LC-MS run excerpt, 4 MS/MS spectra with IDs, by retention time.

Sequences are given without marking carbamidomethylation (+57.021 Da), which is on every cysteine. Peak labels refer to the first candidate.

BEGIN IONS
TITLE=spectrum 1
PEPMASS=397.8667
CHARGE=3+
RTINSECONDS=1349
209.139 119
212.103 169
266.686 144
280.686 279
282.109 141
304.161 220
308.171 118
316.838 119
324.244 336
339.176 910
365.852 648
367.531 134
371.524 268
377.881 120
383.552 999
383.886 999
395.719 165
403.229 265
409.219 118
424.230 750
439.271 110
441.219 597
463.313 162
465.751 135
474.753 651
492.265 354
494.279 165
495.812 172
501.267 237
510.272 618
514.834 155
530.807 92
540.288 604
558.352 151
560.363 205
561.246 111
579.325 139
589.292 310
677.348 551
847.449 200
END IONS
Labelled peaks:
  304.161 y2
  308.171 internal-GLH
  316.838 y8+++
  339.176 y5++
  395.719 y6++
  409.219 internal-TGLH
  424.230 y7++
  441.219 y3
  465.751 y8-H2O++
  474.753 y8++
  501.267 y9-H2O++
  510.272 y9++
  540.288 y4
  677.348 y5
  847.449 y7
Hits:
1. (+43.01)-EATGLHVHER (99%)
Elemental formula: C49H78N18O17 | From protein: AT-rich interactive domain-containing protein 2 (ARID2, Q68CP9)

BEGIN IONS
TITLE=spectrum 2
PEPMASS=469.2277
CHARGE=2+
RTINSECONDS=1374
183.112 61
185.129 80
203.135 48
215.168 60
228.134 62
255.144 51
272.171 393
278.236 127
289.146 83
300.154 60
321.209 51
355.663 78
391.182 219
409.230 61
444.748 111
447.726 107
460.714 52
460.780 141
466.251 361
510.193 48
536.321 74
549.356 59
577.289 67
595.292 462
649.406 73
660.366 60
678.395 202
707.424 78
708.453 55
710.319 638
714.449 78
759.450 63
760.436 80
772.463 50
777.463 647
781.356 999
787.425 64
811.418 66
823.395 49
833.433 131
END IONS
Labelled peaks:
  228.134 b2
  255.144 y2-NH3
  272.171 y2
  289.146 y5-H2O++
  355.663 y6++
  391.182 y7++
  409.230 y3
  460.714 precursor-NH3++
  466.251 y4
  595.292 y5
  710.319 y6
  781.356 y7
Hits:
1. (+43.01)-IADEGHPR (99%)
Elemental formula: C38H60N14O14 | From protein: RNA polymerase-associated protein CTR9 homolog (CTR9, Q6PD62)

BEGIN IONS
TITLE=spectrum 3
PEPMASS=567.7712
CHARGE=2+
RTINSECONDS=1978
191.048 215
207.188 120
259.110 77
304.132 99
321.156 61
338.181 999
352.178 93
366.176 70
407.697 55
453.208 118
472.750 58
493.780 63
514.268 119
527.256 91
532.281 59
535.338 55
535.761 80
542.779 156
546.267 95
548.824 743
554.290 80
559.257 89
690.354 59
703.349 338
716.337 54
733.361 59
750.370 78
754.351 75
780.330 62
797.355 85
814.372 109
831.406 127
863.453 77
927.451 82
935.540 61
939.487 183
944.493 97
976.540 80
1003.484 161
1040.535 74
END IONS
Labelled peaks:
  191.048 b1
  304.132 b2
  321.156 y2-NH3
  338.181 y2
  352.178 y5++
  366.176 internal-HID
  407.697 y6-NH3++
  453.208 y3
  472.750 y7++
  559.257 precursor-NH3++
  703.349 y5
  733.361 b6-CH4SO
  780.330 b6-NH3
  797.355 b6
  831.406 y6
  944.493 y7
Hits:
1. (+43.01)-M(+15.99)LQHIDYR (99%)
Elemental formula: C48H75N15O15S

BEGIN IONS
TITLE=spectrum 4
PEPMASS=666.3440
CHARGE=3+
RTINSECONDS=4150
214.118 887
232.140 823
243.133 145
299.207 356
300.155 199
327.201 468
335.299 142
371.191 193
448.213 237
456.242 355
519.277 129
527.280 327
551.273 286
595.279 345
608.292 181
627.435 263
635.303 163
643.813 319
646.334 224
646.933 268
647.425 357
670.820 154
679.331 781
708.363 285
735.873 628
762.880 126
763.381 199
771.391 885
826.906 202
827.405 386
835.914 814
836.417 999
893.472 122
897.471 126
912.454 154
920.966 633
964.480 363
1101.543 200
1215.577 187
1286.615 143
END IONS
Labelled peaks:
  214.118 b2
  232.140 y2
  243.133 internal-LE
  299.207 a3
  300.155 internal-GLE
  327.201 b3
  371.191 internal-GLEA
  448.213 y4
  456.242 b4
  527.280 b5
  551.273 y9++
  595.279 y5
  608.292 y10++
  635.303 y11-NH3++
  643.813 y11++
  670.820 y12-NH3++
  679.331 y12++
  708.363 y6
  735.873 y13++
  762.880 y14-NH3++
  763.381 y14-NH3++ 13C
  771.391 y14++
  826.906 y15-H2O++
  827.405 y15-NH3++
  835.914 y15++
  836.417 y7
  912.454 y17-NH3++
  920.966 y17++
  964.480 y8
  1101.543 y9
  1215.577 y10
  1286.615 y11
Hits:
1. (+43.01)-LGLEALAANHQQLFTDGR (99%)
Elemental formula: C86H137N27O28 | From protein: Tyrosine--tRNA ligase, mitochondrial (YARS2, Q9Y2Z4)

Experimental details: The specimen is from Homo sapiens. Recorded for this sample: strain: BT-474; material: cultured breast cancer cells; extract: full proteome, hydrophilic strong anion exchange fractionation; fraction: 10. The proteins were cleaved with trypsin. Fragmentation: HCD.